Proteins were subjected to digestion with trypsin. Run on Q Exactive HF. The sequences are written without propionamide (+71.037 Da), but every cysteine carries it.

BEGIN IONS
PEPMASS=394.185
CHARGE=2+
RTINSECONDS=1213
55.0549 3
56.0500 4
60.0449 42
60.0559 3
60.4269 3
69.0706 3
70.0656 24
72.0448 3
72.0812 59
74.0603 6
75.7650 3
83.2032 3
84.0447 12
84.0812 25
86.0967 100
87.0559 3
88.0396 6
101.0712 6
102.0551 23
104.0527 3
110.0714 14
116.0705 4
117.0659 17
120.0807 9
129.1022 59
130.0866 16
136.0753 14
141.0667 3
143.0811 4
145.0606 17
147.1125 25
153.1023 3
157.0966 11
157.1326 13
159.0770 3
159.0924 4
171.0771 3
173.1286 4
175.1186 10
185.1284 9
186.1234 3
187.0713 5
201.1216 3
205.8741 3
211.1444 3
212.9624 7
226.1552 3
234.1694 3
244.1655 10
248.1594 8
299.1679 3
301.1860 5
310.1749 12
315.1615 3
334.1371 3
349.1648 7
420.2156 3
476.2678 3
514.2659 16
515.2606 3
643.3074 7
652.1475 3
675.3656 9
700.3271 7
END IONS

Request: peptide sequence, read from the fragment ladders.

Taking the precursor at m/z 394.185 with its charge of 2+, we get a neutral mass of 786.355 Da.

The y-ion series, read from the C-terminus, with a start of 19.018 (water plus a proton):
y1 147.1125: +128.0947 = K
y2 310.1749: +163.0624 = Y
y4 514.2659: +204.0910 = a gap that may be F + G (this step gives no order)
y5 643.3074: +129.0415 = E
y6 700.3271: +57.0197 = G
Going from the last y ion to the whole peptide (MH+): 87.04 = S

These steps get as far as SGE(204.0910 Da)YK, leaving the gaps open.

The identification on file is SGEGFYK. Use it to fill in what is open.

GF weighs 204.090, for the gap of 204.0910.
The peptide's calculated mass is 786.355 Da.

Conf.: 98%
Fragment annotation: 60.0449 is a(1); 84.0447 is Imm-E-H2O; 84.0812 is Imm-K-NH3; 102.0551 is Imm-E; 117.0659 is a(2); 120.0807 is Imm-F; 129.1022 is y(1)-H2O; 130.0866 is y(1)-NH3; 136.0753 is Imm-Y; 145.0606 is b(2); 147.1125 is y(1); 310.1749 is y(2); 334.1371 is internal EGF; 514.2659 is y(4); 643.3074 is y(5); 700.3271 is y(6)